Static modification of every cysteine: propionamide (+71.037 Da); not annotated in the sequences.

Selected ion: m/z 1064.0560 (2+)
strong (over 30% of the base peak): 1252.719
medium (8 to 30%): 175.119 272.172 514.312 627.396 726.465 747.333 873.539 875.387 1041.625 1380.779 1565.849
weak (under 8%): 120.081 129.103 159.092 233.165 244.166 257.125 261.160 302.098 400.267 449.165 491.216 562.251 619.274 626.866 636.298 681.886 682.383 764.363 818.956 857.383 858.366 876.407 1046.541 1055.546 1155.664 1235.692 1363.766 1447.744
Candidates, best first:
1. FLDDAGQQPNPAFVLNKPR (0.99)
Chemical formula: C96H147N27O28; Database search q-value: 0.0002; Measured neutral mass: 2126.097 Da; Stretches of unproven order: F1-L2, P11-A12
Fragment annotation: 120.08: immonium F, 175.12: y1, 233.17: a2, 257.13: int QQ, 261.16: b2, 272.17: y2, 302.10: int DDA, 400.27: y3, 491.22: b4, 514.31: y4, 562.25: b5, 619.27: b6, 626.87: y11^2, 627.40: y5, 682.38: y12-NH3^2, 726.47: y6, 747.33: b7, 818.96: y15^2, 857.38: b8-H2O, 858.37: b8-NH3, 873.54: y7, 875.39: b8, 1041.63: y9, 1055.55: precursor-NH3^2, 1155.66: y10, 1235.69: y11-NH3, 1252.72: y11, 1363.77: y12-NH3, 1380.78: y12, 1565.85: y14

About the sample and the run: The peptides come from proteins digested with trypsin. These spectra were measured on Q Exactive.